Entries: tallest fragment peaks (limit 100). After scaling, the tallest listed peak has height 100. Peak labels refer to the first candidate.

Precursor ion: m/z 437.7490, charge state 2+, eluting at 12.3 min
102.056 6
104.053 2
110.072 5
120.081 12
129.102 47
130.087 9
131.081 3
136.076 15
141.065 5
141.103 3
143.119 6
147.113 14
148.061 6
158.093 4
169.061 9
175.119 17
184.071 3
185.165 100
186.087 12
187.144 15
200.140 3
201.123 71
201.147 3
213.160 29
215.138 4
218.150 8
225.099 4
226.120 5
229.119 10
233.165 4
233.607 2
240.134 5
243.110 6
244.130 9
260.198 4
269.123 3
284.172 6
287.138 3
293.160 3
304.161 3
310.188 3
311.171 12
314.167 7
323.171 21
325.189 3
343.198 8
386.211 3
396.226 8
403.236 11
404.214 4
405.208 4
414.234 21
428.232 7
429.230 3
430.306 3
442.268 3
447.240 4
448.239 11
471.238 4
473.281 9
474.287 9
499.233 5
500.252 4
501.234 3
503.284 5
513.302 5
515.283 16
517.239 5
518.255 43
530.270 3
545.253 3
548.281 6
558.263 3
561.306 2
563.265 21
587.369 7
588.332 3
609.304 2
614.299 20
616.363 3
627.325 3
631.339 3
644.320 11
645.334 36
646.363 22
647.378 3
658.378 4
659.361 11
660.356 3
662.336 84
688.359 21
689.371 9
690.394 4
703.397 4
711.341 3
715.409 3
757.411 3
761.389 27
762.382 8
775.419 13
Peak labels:
ion	m/z
y1	148.061
y4	448.239
y5	563.265
y6	662.336
y7	761.389
b2	213.160
y5-H2O	545.253
y6-H2O	644.320
a2	185.165
precursor-NH3(2+)	429.230
internal VDK	343.198
internal VDKA	414.234
internal VVDK	442.268
E immonium	102.056
First choice: LVVDKATE (confidence 0.95)
Molecular formula: C38H67N9O14
Theoretical neutral mass: 873.4807 Da
Mass error: +3.1 ppm
Explained intensity: 31%
Bond coverage: 5 of 7
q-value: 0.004
From protein: Peptidase M28 (Celly_3141, F0RE03)
Taxon: Cellulophaga lytica
Measured neutral mass: 873.483 Da
Further peaks fit a co-eluting peptide: ANGIDVER, 2+, precursor 437.22. Ions: y1 175.119, b2 186.087, b3 243.110, y2 304.161, y4 518.255, y5 631.339, y6 688.359

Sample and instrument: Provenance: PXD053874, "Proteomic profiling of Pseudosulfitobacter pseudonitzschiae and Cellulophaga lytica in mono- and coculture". The study covers Cellulophaga lytica and Pseudosulfitobacter pseudonitzschiae. Experimental condition: material: cells from agar colonies; medium: RMAR agar (1.2% agar). Protease: trypsin. The instrument in this experiment was Orbitrap Exploris 480; ions were fragmented by HCD.